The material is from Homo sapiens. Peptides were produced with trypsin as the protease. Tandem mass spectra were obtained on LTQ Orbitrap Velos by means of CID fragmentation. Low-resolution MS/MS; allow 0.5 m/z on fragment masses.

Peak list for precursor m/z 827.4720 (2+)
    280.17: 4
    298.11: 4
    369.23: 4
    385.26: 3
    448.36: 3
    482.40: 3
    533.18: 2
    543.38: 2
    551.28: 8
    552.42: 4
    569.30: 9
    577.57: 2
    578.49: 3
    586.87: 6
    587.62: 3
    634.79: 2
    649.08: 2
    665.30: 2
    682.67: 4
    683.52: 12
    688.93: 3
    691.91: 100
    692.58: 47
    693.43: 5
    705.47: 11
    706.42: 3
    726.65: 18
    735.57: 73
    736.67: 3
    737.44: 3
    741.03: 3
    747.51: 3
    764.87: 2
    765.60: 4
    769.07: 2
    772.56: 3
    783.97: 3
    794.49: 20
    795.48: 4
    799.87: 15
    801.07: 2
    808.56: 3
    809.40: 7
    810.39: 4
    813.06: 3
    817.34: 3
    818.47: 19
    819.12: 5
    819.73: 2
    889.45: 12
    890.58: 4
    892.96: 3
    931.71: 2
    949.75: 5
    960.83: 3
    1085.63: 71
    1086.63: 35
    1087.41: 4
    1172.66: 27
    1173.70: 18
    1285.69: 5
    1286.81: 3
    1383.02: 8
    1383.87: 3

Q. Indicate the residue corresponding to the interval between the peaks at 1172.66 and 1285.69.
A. Delta = 113.03; match: leucine or isoleucine (L/I) (residue mass 113.08).

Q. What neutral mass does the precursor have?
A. Using (m/z − 1.00728) × 2, the mass is 1652.929 Da.

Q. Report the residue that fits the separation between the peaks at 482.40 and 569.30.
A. Difference 86.90, in line with serine (S) (residue mass 87.03).

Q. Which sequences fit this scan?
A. ALSPLSPVAIEQTSLK (0.99)

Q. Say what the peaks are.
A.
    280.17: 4 unknown
    298.11: 4 unknown
    369.23: 4 b4
    385.26: 3 unknown
    448.36: 3 y4
    482.40: 3 b5
    533.18: 2 unknown
    543.38: 2 y10^2
    551.28: 8 b6-18
    552.42: 4 b6-18 iso1
    569.30: 9 b6
    577.57: 2 unknown
    578.49: 3 unknown
    586.87: 6 y11^2
    587.62: 3 unknown
    634.79: 2 unknown
    649.08: 2 unknown
    665.30: 2 unknown
    682.67: 4 unknown
    683.52: 12 unknown
    688.93: 3 unknown
    691.91: 100 y13^2
    692.58: 47 unknown
    693.43: 5 unknown
    705.47: 11 y6
    706.42: 3 y6 iso1
    726.65: 18 y14-18^2
    735.57: 73 y14^2
    736.67: 3 unknown
    737.44: 3 unknown
    741.03: 3 unknown
    747.51: 3 b8-18
    764.87: 2 unknown
    765.60: 4 b8
    769.07: 2 unknown
    772.56: 3 unknown
    783.97: 3 unknown
    794.49: 20 unknown
    795.48: 4 unknown
    799.87: 15 unknown
    801.07: 2 unknown
    808.56: 3 unknown
    809.40: 7 unknown
    810.39: 4 unknown
    813.06: 3 unknown
    817.34: 3 unknown
    818.47: 19 unknown
    819.12: 5 unknown
    819.73: 2 unknown
    889.45: 12 y8
    890.58: 4 y8 iso1
    892.96: 3 unknown
    931.71: 2 b10-18
    949.75: 5 b10
    960.83: 3 unknown
    1085.63: 71 y10
    1086.63: 35 y10 iso1
    1087.41: 4 unknown
    1172.66: 27 y11
    1173.70: 18 y11 iso1
    1285.69: 5 y12
    1286.81: 3 y12 iso1
    1383.02: 8 unknown
    1383.87: 3 unknown

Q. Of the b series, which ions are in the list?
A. b4, b5, b6, b8 and b10.